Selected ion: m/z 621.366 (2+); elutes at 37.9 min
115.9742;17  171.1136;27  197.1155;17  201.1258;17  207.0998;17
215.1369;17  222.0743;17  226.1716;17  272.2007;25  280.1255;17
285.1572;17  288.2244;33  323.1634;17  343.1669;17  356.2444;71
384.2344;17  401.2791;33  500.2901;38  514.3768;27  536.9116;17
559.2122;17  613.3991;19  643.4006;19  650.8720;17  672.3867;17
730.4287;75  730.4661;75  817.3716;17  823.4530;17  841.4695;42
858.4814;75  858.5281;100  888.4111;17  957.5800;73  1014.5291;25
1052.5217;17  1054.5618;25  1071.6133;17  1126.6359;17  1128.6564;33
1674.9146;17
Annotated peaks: 171.1136 -> b2; 285.1572 -> b3; 384.2344 -> b4; 401.2791 -> y3; 514.3768 -> y4; 643.4006 -> y5; 730.4287 -> y6; 823.4530 -> b8-H2O; 841.4695 -> b8; 858.4814 -> y7; 957.5800 -> y8; 1054.5618 -> y9-NH3; 1071.6133 -> y9; 1128.6564 -> y10
Sequences that fit:
- LGNVQSELLLR (prob. 99%)
Modifications: none | Chemical formula: C54H96N16O17 | Measured neutral mass: 1240.717 Da | Order not fixed by the main ion series: L9-R11

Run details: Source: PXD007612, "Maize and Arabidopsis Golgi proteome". Species in the dataset: Arabidopsis thaliana and Zea mays. Digested with trypsin. The instrument in this experiment was TripleTOF 5600.